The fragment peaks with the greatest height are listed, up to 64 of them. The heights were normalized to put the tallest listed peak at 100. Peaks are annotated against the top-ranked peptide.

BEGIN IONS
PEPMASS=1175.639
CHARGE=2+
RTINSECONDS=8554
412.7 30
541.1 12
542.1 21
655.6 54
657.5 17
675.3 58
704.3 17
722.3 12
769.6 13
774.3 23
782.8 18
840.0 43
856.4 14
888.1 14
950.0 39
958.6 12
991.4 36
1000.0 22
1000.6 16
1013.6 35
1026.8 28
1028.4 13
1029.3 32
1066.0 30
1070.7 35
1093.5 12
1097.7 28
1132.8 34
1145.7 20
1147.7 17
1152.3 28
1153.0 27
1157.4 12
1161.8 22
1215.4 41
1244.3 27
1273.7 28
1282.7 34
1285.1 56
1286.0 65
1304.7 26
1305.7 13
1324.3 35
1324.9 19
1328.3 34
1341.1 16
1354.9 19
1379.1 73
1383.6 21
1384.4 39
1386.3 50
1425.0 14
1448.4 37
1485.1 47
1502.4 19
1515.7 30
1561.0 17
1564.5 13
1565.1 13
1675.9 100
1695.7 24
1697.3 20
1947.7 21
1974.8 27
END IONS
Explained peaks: 675.3 = y4; 1273.7 = y9; 782.8 = y11 2+; 1695.7 = y12; 655.6 = b4; 1304.7 = b9; 1561.0 = b11; 1675.9 = b12; 657.5 = y4-H2O; 1028.4 = y7-H2O; 769.6 = b5-NH3; 1305.7 = b9 M+1
Interpretation: [+229.1629]-AIQIMYQNLQQDGLEK[+229.1629]
Estimated probability: 0.90
PTMs: a TMT 6/10/11-plex tag on the N-terminus and a TMT 6/10/11-plex tag on K16
Chemical formula: C98[13C]8H174N24[15N]2O31S
Monoisotopic mass: 2349.2768 Da
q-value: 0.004
From protein: Carboxypeptidase Q (CPQ, Q9Y646)
Position in protein: 87-102
Organism: Homo sapiens
Measured neutral mass: 2349.263 Da
Residues whose order the peaks leave open: A1-I4, Y6-Q7, N8-L9, G13-K16

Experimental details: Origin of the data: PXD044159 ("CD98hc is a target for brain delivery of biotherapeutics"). Derived from Homo sapiens. For digestion, trypsin was used. Acquired on Orbitrap Fusion with CID. Fragment masses are of low resolution, good to about 0.5 m/z.